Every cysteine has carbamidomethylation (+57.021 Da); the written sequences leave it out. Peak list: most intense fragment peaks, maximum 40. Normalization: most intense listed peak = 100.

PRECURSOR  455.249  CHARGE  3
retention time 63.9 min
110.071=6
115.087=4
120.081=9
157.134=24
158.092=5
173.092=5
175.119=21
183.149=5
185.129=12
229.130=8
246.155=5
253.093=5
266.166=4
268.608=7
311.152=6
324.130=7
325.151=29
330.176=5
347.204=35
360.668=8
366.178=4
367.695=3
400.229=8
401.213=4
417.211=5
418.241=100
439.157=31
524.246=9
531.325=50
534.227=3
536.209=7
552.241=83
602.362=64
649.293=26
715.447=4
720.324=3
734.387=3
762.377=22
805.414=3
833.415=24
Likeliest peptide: DAHDLPIAIATAR (firm, 99%)
Theoretical neutral mass: 1362.7256 Da | Bonds covered: 10 of 12 | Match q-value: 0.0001 | Protein match: Biotin carboxylase (accC, A0ABX6EGJ5) | Neutral mass: 1362.725 Da
Labelled peaks:
* 110.07 = immonium H
* 157.13 = IA-CO internal
* 158.09 = y1-NH3
* 173.09 = AT internal
* 175.12 = y1
* 185.13 = IA internal
* 229.13 = y2-NH3
* 246.16 = y2
* 253.09 = HD internal
* 266.17 = y5++
* 324.13 = b3
* 325.15 = b6++
* 330.18 = y3-NH3
* 347.20 = y3
* 366.18 = HDL internal
* 400.23 = y4-H2O
* 401.21 = y4-NH3
* 417.21 = b8++
* 418.24 = y4
* 439.16 = b4
* 524.25 = a5
* 531.33 = y5
* 534.23 = b5-H2O
* 552.24 = b5
* 602.36 = y6
* 649.29 = b6
* 715.45 = y7
* 734.39 = a7
* 762.38 = b7
* 805.41 = a8
* 833.42 = b8

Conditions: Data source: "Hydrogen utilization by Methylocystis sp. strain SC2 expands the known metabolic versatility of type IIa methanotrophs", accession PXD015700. Sample species: Methylocystis hydrogenophila. Conditions of this sample: strain: SC2; material: cells. Digestion enzyme: trypsin. Which instrument? Q Exactive.